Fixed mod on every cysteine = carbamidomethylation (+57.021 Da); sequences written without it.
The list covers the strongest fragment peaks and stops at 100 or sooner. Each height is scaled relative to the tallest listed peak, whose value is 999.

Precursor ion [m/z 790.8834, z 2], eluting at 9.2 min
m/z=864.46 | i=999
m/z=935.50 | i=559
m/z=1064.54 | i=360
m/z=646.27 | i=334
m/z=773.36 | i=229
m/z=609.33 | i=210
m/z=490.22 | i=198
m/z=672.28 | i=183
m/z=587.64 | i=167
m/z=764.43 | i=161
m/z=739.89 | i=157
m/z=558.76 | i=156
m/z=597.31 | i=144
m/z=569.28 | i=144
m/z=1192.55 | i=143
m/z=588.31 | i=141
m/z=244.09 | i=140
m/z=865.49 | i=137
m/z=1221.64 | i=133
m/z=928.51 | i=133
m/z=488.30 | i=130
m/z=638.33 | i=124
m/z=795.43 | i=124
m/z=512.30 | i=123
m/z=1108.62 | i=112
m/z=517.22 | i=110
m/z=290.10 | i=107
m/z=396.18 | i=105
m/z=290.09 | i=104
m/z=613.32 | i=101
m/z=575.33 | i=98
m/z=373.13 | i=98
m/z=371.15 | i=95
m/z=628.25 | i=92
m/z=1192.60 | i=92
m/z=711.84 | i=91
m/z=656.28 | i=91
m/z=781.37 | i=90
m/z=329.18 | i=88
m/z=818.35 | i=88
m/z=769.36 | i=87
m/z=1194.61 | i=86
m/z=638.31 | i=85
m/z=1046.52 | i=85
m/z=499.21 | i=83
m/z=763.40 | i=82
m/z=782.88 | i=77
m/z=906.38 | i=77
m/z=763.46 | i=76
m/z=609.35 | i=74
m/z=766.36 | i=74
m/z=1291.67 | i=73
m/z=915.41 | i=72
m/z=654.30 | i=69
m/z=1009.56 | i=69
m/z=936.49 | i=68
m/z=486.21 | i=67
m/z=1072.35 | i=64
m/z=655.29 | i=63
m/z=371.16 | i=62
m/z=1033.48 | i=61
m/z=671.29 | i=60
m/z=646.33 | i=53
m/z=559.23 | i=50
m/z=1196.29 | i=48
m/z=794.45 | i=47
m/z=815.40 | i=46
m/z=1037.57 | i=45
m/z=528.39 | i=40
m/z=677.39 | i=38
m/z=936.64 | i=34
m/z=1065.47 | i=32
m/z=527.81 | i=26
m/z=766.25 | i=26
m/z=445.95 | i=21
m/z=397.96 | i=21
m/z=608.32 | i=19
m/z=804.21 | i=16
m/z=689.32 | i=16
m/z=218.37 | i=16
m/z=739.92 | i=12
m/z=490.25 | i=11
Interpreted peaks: 488.30 (y4), 575.33 (y5 +S), 763.40 (y7 +ST), 864.46 (y8 +T), 935.50 (y9 +A), 1064.54 (y10 +E), 1192.60 (y11 +Q), 1291.67 (y12 +V), 646.33 (y12^2), 290.10 (b3 +DSS), 517.22 (b5 +VQ), 646.27 (b6 +E), 818.35 (b8 +AT), 1046.52 (y10-H2O), 371.16 (b4-H2O), 499.21 (b5-H2O), 628.25 (b6-H2O)
Proposed peptide: DSSVQEATSTSDILK (very strong)
Molecular formula: C64H109N17O29
Calculated monoisotopic mass: 1579.7577 Da
Mass error: -3.5 ppm
Matched intensity: 37%
Bonds covered: 8 of 14
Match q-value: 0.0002
Source protein: Serine/arginine repetitive matrix protein 1 (Srrm1, Q52KI8)
Location: 232-246
Protein's organism: Mus musculus
Precursor neutral mass: 1579.752 Da
Residues whose order the peaks leave open: D1-S3, S9-T10, D12-K15

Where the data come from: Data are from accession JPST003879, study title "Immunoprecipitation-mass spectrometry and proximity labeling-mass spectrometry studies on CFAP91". Taxonomy: Mus musculus. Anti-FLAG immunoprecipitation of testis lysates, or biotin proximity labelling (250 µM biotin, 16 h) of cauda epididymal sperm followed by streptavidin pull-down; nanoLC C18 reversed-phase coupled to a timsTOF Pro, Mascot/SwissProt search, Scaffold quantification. The sample: method: nanoLC-MS/MS, timsTOF Pro. For digestion, trypsin was used.